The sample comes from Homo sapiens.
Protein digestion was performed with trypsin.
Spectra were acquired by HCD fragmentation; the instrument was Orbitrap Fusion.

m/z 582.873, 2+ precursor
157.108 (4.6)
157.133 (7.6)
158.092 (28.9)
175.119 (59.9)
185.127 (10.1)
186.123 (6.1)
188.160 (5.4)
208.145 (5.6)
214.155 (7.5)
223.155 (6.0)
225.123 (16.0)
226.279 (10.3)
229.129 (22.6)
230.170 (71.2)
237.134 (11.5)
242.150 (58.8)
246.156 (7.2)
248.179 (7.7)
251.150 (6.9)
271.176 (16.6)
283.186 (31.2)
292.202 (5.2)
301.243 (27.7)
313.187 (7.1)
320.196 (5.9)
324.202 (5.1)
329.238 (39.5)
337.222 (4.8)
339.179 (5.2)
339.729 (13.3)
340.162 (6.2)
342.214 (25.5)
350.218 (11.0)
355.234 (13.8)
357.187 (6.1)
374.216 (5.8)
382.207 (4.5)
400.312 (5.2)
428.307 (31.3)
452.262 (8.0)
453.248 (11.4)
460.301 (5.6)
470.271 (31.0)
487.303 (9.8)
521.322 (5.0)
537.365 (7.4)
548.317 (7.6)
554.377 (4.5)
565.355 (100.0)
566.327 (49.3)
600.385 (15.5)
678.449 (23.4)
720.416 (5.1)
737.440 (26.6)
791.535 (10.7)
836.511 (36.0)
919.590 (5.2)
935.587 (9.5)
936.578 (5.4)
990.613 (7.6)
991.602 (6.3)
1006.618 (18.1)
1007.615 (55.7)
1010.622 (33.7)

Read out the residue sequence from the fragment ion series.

Precursor m/z = 582.873, charge = 2+, neutral mass = 1163.731 Da.

y ladder, starting at 19.018 for water plus a proton, read from the C-terminus:
y1 175.119: +156.101 = R
y2 246.156: +71.037 = A
y3 374.216: +128.060 = Q
y4 487.303: +113.087 = L/I
y5 600.385: +113.082 = L/I
y6 737.440: +137.055 = H
y7 836.511: +99.071 = V
Delta mass, final y ion to intact peptide (MH+): 328.23 = V with the terminal +229.16

b ions: N-terminus first, starting mass one proton (1.007):
b1 329.238: +328.231 = V with the terminal +229.16
b2 428.307: +99.069 = V
b4 678.449: +250.142 = a mass that would fit H + L/I
b5 791.535: +113.086 = L/I
b6 919.590: +128.055 = Q
Remaining mass between the last b ion and MH+ - H2O: 227.14 = a mass that would fit A + R, or L/I + N, or Q + V

Peptide matched to the spectrum: [+229.1629]-VVHIIQAR, computed mass 1163.734 Da. The steps do not tell L from I, so the letters chosen there are not shown by the ladders.

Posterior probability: 99%
Annotation: y1-H2O 157.108, y1-NH3 158.092, y1 175.119, IQ-CO internal 214.155, HI-CO internal 223.155, y2-NH3 229.129, cleaved tag 230.170, VH internal 237.134, IQ internal 242.150, y2 246.156, HI internal 251.150, a1 301.243, IQA internal 313.187, b1 329.238, b4++ 339.729, VHI internal 350.218, IIQ internal 355.234, y3-NH3 357.187, y3 374.216, a2 400.312, b2 428.307, b6++ 460.301, y4-NH3 470.271, y4 487.303, a3 537.365, y5 600.385, b4 678.449, y6-NH3 720.416, y6 737.440, b5 791.535, y7 836.511, b6 919.590